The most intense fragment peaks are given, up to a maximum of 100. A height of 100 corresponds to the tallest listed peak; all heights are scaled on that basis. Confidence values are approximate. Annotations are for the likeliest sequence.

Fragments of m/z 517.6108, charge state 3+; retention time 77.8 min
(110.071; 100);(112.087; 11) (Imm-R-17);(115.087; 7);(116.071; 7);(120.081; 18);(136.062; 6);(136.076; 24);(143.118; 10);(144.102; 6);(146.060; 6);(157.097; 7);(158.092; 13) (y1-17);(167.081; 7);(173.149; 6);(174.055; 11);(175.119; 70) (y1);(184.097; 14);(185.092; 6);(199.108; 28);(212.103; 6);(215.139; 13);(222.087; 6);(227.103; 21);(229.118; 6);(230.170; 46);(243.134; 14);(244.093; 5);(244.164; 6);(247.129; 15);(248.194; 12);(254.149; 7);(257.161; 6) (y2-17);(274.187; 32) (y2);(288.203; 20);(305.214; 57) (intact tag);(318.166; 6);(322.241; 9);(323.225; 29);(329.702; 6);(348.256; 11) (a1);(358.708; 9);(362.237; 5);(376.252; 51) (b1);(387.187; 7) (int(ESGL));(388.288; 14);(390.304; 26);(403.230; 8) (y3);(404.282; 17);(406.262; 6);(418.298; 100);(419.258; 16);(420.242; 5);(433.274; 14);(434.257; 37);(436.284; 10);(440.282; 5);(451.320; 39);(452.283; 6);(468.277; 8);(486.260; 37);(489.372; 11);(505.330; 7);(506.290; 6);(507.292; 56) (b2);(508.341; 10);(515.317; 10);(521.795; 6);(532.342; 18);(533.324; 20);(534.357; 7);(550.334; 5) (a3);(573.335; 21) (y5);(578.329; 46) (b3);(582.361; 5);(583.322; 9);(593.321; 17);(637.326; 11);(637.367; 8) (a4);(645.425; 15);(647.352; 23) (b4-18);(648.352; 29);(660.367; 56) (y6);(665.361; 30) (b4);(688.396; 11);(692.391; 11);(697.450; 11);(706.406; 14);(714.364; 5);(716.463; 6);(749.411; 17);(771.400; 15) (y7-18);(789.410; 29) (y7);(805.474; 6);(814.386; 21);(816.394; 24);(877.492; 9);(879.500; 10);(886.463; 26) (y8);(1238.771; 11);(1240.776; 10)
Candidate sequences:
  [+304.2071]-AMASPESGLEVR | 99%
Elemental formula: C59[13C]7H112N16[15N]2O22S; Calculated mass: 1549.8095 Da; Precursor error: +0.7 ppm; Explained intensity: 33%; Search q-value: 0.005; Protein: Segment polarity protein dishevelled homolog DVL-3 (DVL3, Q92997); Order taken from the database: G8-L9

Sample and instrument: The sample analysed here came from Homo sapiens. The peptides result from digestion with trypsin. The instrument in this experiment was Orbitrap Exploris 480; ions were fragmented by HCD.